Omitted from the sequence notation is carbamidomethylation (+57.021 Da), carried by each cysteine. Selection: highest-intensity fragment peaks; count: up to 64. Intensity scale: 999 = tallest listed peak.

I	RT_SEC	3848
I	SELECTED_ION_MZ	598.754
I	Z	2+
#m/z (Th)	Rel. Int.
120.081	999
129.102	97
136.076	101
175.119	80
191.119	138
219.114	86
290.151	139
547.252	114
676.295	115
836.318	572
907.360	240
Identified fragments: 175.119 (y1 +R), 547.252 (y5), 676.295 (y6 +E), 836.318 (y7 +C), 907.360 (y8 +A), 290.151 (b3 +AAF), 191.119 (int. AF-CO), 219.114 (int. AF), 120.081 (immonium F)
Peptide candidates: {"AAFACEDEGAR": "very high"}
Modifications: only the fixed ones
Formula: C48H73N15O19S
Monoisotopic mass: 1195.4928 Da
Intensity explained: 93%
Cleavages seen: 5 of 10
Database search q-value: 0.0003
Source protein: Centromere/kinetochore protein zw10 homolog (czw-1, Q19642)
Residues: 481-491
Measured neutral mass: 1195.493 Da

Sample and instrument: Species: Caenorhabditis elegans. Sample details: material: whole animals, neuronal proteins labelled by TurboID; genotype: pkc-1(nj3) loss of function; pan-neuronal TurboID; time: young adult; extract: streptavidin-enriched proteins, total peptides. The digestion used trypsin. Tandem mass spectra were obtained on Q Exactive HF by means of HCD fragmentation.